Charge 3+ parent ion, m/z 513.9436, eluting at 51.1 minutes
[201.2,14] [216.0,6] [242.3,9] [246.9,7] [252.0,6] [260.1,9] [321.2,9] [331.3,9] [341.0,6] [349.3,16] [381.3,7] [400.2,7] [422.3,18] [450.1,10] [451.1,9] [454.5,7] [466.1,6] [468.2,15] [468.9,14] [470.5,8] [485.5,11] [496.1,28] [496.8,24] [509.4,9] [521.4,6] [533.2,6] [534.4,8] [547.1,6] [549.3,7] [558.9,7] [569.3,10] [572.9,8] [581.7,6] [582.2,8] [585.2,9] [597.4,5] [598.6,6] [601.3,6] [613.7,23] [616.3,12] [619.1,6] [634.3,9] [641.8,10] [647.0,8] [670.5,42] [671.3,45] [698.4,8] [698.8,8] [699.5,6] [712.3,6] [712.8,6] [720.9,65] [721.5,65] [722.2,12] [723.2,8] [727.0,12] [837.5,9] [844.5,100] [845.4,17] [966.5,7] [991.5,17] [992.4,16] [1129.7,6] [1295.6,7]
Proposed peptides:
1. VTGGPHFPLTSDALK: high
Modifications: none
Molecular formula: C70H110N18O21
Precursor mass error: -0.2 ppm
Bonds covered: 10 of 14
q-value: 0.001
Observed mass: 1538.809 Da
Order not shown by the fragments: P5-H6, P8-L9, S11-D12, L14-K15
Interpreted peaks:
260.1: y2
331.3: y3
533.2: y5
634.3: y6
844.5: y8
991.5: y9
613.7: y11 2+
641.8: y12 2+
670.5: y13 2+
720.9: y14 2+
201.2: b2
549.3: b6
242.3: y2-H2O
616.3: y6-H2O
521.4: a6
845.4: y8 isotope

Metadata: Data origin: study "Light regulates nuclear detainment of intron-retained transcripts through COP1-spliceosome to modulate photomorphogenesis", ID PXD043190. Organism of origin: Arabidopsis thaliana. The sample: genotype: DCS6 overexpression (YFP tag); treatment: immunoprecipitation bait DCS6 (YFP tag). Protein digestion was performed with trypsin. Recorded with HCD fragmentation (instrument: Orbitrap Fusion). Fragment masses are of low resolution, good to about 0.5 m/z.